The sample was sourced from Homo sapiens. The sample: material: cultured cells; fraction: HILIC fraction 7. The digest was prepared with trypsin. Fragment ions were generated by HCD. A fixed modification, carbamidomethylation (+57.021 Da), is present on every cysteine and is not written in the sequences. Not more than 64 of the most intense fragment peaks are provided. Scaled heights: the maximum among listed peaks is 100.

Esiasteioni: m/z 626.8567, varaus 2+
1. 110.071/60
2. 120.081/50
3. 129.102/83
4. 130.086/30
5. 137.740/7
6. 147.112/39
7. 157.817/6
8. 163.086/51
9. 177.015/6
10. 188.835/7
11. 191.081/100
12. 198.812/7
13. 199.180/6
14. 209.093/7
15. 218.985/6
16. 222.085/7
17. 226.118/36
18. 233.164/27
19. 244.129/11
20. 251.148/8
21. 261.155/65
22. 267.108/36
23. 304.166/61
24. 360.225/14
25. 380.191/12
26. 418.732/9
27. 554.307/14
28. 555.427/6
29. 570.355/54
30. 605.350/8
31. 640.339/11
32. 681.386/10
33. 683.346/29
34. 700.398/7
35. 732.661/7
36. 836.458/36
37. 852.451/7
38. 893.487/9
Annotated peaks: 147.112 = y1 +K | 261.155 = y2 +N | 360.225 = y3 +V | 570.355 = y5 +PI | 836.458 = y7 +HE | 418.732 = y7++ | 191.081 = b1 +[+43.0058]-F | 304.166 = b2 +L | 554.307 = b4 +LH | 683.346 = b5 +E | 893.487 = b7 +PI | 129.102 = y1-H2O | 130.086 = y1-NH3 | 244.129 = y2-NH3 | 681.386 = y6-H2O | 163.086 = a1 | 251.148 = int(LH) | 267.108 = int(HE) | 380.191 = int(LHE) | 110.071 = imm. H | 120.081 = imm. F
Candidates, best first:
#1 [+43.0058]-FLLHEPIVNK	99%
Modifications: carbamylation on the N-terminus | Formula: C59H93N15O15 | Mass error: +1.0 ppm | Intensity explained: 82% | Bonds covered: 8 of 9 | Protein: Pescadillo homolog (PES1, O00541) | Organism: Homo sapiens | Measured neutral mass: 1251.699 Da | Residues whose order the peaks leave open: P6-I7